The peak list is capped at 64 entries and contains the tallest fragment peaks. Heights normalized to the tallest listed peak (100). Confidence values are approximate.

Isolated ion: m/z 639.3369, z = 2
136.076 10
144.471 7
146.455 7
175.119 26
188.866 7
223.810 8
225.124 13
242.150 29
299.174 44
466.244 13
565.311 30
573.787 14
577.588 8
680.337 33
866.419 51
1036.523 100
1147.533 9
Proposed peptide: LQGLWDVYQR (confidence 99%)
Molecular formula: C59H88N16O16; Theoretical neutral mass: 1276.6564 Da; Intensity explained: 89%; Taxon: Mus musculus; Residues whose order the peaks leave open: L1-Q2, Y8-Q9
Assignments: 175.12 y1, 466.24 y3, 565.31 y4, 680.34 y5, 866.42 y6, 1036.52 y8, 242.15 b2, 299.17 b3, 573.79 y9-H2O++, 225.12 b2-NH3, 136.08 immonium Y

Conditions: The specimen is from Mus musculus. Digested with trypsin. The peptide ions were fragmented by HCD; the mass spectrometer was Orbitrap Exploris 480.